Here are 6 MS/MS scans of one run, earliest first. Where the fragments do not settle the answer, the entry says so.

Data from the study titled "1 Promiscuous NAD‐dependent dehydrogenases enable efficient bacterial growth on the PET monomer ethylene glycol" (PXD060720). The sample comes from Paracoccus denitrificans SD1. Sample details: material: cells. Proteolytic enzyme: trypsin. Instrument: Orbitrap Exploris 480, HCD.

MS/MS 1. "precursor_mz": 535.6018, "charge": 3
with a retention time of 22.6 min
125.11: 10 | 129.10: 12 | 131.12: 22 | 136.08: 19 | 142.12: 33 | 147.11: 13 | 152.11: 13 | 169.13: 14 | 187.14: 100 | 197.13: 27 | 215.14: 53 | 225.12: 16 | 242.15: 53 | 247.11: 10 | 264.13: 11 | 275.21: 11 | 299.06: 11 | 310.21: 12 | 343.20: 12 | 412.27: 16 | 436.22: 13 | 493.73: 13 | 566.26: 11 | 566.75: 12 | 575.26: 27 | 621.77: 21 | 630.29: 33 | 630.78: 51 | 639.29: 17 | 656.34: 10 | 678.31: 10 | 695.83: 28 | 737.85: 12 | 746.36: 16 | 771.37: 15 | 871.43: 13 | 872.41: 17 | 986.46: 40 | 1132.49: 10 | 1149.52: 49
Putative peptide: LTLQYNTDEN[Deamidated]HKK, probability 95%
Modified residues: deamidation on N10
Order taken from the database: E9-N10
Fragment ions:
125.11: 10 <?> | 129.10: 12 <y1-H2O> | 131.12: 22 <?> | 136.08: 19 <imm Y> | 142.12: 33 <?> | 147.11: 13 <y1> | 152.11: 13 <?> | 169.13: 14 <?> | 187.14: 100 <a2> | 197.13: 27 <b2-H2O> | 215.14: 53 <b2> | 225.12: 16 <?> | 242.15: 53 <internal LQ> | 247.11: 10 <?> | 264.13: 11 <?> | 275.21: 11 <y2> | 299.06: 11 <?> | 310.21: 12 <b3-H2O> | 343.20: 12 <internal TLQ> | 412.27: 16 <y3> | 436.22: 13 <?> | 493.73: 13 <y8^2> | 566.26: 11 <y9-H2O^2> | 566.75: 12 <y9-NH3^2> | 575.26: 27 <y9^2> | 621.77: 21 <?> | 630.29: 33 <y10-H2O^2> | 630.78: 51 <y10-NH3^2> | 639.29: 17 <y10^2> | 656.34: 10 <y5> | 678.31: 10 <?> | 695.83: 28 <y11^2> | 737.85: 12 <y12-NH3^2> | 746.36: 16 <y12^2> | 771.37: 15 <y6> | 871.43: 13 <?> | 872.41: 17 <y7> | 986.46: 40 <y8> | 1132.49: 10 <y9-NH3> | 1149.52: 49 <y9>

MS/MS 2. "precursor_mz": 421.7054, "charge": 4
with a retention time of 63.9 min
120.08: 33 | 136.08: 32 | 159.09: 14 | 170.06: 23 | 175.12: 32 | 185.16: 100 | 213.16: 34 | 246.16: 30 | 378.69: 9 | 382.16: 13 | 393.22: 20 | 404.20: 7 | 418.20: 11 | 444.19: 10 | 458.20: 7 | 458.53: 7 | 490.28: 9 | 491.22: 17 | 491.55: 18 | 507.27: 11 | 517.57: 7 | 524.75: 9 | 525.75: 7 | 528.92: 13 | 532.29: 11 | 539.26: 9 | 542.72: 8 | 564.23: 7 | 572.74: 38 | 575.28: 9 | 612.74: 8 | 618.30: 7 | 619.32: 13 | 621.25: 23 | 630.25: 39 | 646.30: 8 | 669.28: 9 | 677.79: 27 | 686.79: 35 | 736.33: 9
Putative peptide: VLVIDGAEVNENFAR plus a calcium ion in place of two protons (+37.947 Da), site not determined, probability 90%
Source protein: Large ribosomal subunit protein uL4 (rplD, A1B028)
Fragment ions:
120.08: 33 <imm F> | 136.08: 32 <?> | 159.09: 14 <?> | 170.06: 23 <?> | 175.12: 32 <y1> | 185.16: 100 <a2> | 213.16: 34 <b2> | 246.16: 30 <y2> | 378.69: 9 <?> | 382.16: 13 <?> | 393.22: 20 <y3> | 404.20: 7 <?> | 418.20: 11 <?> | 444.19: 10 <?> | 458.20: 7 <?> | 458.53: 7 <?> | 490.28: 9 <?> | 491.22: 17 <?> | 491.55: 18 <?> | 507.27: 11 <y4> | 517.57: 7 <?> | 524.75: 9 <?> | 525.75: 7 <?> | 528.92: 13 <?> | 532.29: 11 <?> | 539.26: 9 <?> | 542.72: 8 <?> | 564.23: 7 <y10-NH3^2> | 572.74: 38 <y10^2> | 575.28: 9 <?> | 612.74: 8 <?> | 618.30: 7 <y5-H2O> | 619.32: 13 <?> | 621.25: 23 <y11-H2O^2> | 630.25: 39 <y11^2> | 646.30: 8 <?> | 669.28: 9 <?> | 677.79: 27 <y12-H2O^2> | 686.79: 35 <y12^2> | 736.33: 9 <y13^2>

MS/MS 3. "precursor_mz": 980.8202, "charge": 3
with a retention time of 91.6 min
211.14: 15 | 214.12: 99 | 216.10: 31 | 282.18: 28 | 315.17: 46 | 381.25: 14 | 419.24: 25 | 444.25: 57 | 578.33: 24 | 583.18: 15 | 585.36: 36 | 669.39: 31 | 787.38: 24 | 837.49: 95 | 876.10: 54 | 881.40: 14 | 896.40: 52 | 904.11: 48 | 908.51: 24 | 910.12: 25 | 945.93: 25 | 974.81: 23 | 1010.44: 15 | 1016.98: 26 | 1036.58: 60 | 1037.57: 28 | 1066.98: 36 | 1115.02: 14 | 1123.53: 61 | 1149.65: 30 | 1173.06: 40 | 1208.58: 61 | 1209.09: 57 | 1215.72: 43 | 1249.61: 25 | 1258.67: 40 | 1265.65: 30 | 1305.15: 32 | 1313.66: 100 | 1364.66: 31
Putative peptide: VNTPIAVLLEEGESADDIGAAPAPKPEAK with a calcium ion in place of two protons (+37.947 Da); the site is not settled, probability 90%
Source protein: Acetyltransferase component of pyruvate dehydrogenase complex (Pden_3890, A1B8W2)
Fragment ions:
211.14: 15 <internal PI> | 214.12: 99 <b2> | 216.10: 31 <internal NT> | 282.18: 28 <internal PIA> | 315.17: 46 <b3> | 381.25: 14 <internal PIAV> | 419.24: 25 <y8^2> | 444.25: 57 <y4> | 578.33: 24 <b6-H2O> | 583.18: 15 <?> | 585.36: 36 <?> | 669.39: 31 <y6> | 787.38: 24 <?> | 837.49: 95 <y8> | 876.10: 54 <y26^3> | 881.40: 14 <y18^2> | 896.40: 52 <?> | 904.11: 48 <?> | 908.51: 24 <y9> | 910.12: 25 <?> | 945.93: 25 <y19^2> | 974.81: 23 <precursor-H2O^3> | 1010.44: 15 <y20^2> | 1016.98: 26 <?> | 1036.58: 60 <y11> | 1037.57: 28 <?> | 1066.98: 36 <y21^2> | 1115.02: 14 <y22-NH3^2> | 1123.53: 61 <y22^2> | 1149.65: 30 <y12> | 1173.06: 40 <y23^2> | 1208.58: 61 <y24^2> | 1209.09: 57 <?> | 1215.72: 43 <?> | 1249.61: 25 <?> | 1258.67: 40 <?> | 1265.65: 30 <?> | 1305.15: 32 <y26-NH3^2> | 1313.66: 100 <y26^2> | 1364.66: 31 <?>

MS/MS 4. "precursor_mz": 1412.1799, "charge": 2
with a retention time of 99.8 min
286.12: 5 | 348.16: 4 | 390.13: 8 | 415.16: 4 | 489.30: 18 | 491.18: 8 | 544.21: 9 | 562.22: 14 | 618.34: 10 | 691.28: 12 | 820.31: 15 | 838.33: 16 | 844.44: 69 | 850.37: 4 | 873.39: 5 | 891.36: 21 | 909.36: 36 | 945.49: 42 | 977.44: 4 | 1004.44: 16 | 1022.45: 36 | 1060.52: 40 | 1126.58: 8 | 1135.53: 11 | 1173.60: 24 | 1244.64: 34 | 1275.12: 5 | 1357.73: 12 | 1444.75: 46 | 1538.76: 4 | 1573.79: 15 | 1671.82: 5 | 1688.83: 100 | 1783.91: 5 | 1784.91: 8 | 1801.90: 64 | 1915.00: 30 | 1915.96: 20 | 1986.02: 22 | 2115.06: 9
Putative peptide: ATMEEFEALLN[Deamidated]ESLAIDTPEEGSVVK, probability 99%
Modified residues: deamidation on N11
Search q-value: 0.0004
Source protein: 30S ribosomal protein S1 (Pden_3786, A1B8K8)
Order taken from the database: A1-E5, S13-L14, P19-E20, G22-K26
Fragment ions:
286.12: 5 <b3-H2O> | 348.16: 4 <internal FEA> | 390.13: 8 <internal MEE> | 415.16: 4 <b4-H2O> | 489.30: 18 <y5> | 491.18: 8 <internal TMEE> | 544.21: 9 <b5-H2O> | 562.22: 14 <b5> | 618.34: 10 <y6> | 691.28: 12 <b6-H2O> | 820.31: 15 <b7-H2O> | 838.33: 16 <b7> | 844.44: 69 <y8> | 850.37: 4 <?> | 873.39: 5 <?> | 891.36: 21 <b8-H2O> | 909.36: 36 <b8> | 945.49: 42 <y9> | 977.44: 4 <?> | 1004.44: 16 <b9-H2O> | 1022.45: 36 <b9> | 1060.52: 40 <y10> | 1126.58: 8 <?> | 1135.53: 11 <b10> | 1173.60: 24 <y11> | 1244.64: 34 <y12> | 1275.12: 5 <?> | 1357.73: 12 <?> | 1444.75: 46 <y14> | 1538.76: 4 <?> | 1573.79: 15 <y15> | 1671.82: 5 <?> | 1688.83: 100 <y16> | 1783.91: 5 <y17-H2O> | 1784.91: 8 <y17-H2O M+1> | 1801.90: 64 <y17> | 1915.00: 30 <y18> | 1915.96: 20 <?> | 1986.02: 22 <y19> | 2115.06: 9 <y20>

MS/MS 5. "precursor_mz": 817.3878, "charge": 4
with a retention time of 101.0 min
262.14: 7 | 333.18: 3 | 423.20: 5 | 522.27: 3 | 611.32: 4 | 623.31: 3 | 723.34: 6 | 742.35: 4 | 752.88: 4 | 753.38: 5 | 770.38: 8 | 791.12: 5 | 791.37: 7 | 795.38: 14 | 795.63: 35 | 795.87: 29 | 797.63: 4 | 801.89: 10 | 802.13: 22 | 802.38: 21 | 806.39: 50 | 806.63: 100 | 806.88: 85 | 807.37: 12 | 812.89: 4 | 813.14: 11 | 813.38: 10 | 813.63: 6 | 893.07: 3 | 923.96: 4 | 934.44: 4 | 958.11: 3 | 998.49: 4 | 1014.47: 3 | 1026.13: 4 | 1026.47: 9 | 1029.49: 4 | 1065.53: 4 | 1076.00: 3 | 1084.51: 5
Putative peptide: no confident match

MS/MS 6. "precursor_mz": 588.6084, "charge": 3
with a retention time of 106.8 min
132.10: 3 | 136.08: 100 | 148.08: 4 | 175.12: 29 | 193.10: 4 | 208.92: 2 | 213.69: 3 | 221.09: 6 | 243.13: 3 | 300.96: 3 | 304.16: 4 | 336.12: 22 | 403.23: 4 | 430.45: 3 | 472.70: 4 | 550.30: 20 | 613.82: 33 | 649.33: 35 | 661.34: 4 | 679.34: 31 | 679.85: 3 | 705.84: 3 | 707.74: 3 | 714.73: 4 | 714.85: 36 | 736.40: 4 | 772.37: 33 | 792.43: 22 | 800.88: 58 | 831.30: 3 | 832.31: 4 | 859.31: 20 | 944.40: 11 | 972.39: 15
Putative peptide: unassigned